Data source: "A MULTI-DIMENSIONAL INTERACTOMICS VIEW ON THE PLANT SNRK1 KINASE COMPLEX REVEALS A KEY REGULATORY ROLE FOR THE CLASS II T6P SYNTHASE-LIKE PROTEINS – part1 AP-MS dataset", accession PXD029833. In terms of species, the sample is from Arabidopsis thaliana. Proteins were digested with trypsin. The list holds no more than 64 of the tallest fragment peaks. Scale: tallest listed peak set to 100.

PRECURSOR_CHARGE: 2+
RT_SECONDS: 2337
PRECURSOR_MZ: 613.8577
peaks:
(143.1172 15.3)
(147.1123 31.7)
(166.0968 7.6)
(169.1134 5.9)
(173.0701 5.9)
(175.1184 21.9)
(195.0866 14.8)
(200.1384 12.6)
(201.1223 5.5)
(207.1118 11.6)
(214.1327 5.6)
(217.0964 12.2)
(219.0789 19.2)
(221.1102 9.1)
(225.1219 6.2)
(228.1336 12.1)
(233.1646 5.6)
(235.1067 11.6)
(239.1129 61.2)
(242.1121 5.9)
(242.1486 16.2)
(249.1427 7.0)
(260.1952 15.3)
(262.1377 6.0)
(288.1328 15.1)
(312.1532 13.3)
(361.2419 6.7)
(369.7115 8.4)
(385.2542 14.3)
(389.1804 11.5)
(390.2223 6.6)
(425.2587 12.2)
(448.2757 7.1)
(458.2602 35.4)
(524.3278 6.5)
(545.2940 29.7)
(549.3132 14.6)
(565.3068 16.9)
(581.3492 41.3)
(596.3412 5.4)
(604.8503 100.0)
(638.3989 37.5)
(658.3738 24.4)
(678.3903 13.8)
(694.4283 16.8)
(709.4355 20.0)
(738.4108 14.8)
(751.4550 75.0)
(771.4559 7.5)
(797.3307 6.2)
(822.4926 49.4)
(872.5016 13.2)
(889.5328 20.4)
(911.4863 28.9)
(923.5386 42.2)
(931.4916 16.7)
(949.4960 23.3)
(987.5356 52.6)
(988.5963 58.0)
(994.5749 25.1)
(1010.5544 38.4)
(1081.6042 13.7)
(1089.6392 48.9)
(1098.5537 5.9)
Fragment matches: [(147.11, "y1 +K"), (260.20, "y2 +I"), (361.24, "y3 +T"), (448.28, "y4 +S"), (889.53, "y8"), (988.60, "y9 +V"), (1089.64, "y10 +T"), (239.11, "b2 +HT"), (565.31, "b5 +VNL"), (678.39, "b6 +L"), (390.22, "b7²⁺ +T"), (872.50, "y8-NH3"), (949.50, "b9-H2O"), (604.85, "precursor-H2O²⁺")]
Proposed sequence: HTVNLLTSTIK
Certainty: 0.99
Monoisotopic mass: 1225.7030 Da; Matched intensity: 32%; Backbone bonds with an ion: 9 of 10; Measured neutral mass: 1225.701 Da